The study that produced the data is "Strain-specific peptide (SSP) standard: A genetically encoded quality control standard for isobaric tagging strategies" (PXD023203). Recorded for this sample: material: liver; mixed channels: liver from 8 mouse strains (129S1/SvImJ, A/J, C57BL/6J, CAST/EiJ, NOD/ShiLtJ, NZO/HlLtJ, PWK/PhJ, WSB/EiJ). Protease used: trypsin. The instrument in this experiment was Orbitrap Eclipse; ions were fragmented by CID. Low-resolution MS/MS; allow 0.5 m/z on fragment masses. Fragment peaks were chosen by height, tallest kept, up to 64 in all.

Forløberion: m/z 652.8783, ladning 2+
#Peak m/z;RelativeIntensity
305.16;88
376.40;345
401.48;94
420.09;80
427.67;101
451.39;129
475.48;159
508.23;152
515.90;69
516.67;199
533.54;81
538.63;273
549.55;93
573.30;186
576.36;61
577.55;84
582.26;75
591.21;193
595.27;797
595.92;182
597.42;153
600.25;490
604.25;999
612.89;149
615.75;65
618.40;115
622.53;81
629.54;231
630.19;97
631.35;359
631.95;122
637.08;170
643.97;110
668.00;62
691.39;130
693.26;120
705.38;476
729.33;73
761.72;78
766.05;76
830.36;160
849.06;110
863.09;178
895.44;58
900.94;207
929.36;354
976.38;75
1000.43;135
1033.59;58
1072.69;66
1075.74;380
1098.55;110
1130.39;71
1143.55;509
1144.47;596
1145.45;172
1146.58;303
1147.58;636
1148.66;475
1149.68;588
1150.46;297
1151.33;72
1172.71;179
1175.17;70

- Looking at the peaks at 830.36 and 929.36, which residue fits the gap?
  That is a gap of 99.00, so it matches valine (V) (residue mass 99.07).

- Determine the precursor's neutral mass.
  Subtract 1.00728 from the m/z and multiply the result by 2: 1303.742 Da.

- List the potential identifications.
  [+304.2071]-AVTEGTLGRP (very strong)

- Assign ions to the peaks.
  376.40 b1; 475.48 b2; 576.36 b3; 582.26 y6-18; 595.27 b9^2; 600.25 y6; 643.97 prec-18^2; 705.38 b4; 729.33 y7; 830.36 y8; 929.36 y9; 976.38 b7; 1033.59 b8; 1172.71 b9-17

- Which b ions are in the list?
  b1, b2, b3, b4, b7, b8 and b9.

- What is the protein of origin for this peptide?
  Carbohydrate-responsive element-binding protein (Mlxipl, Q99MZ3), residues 854 to 863.

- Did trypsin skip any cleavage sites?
  Missed sites: 0.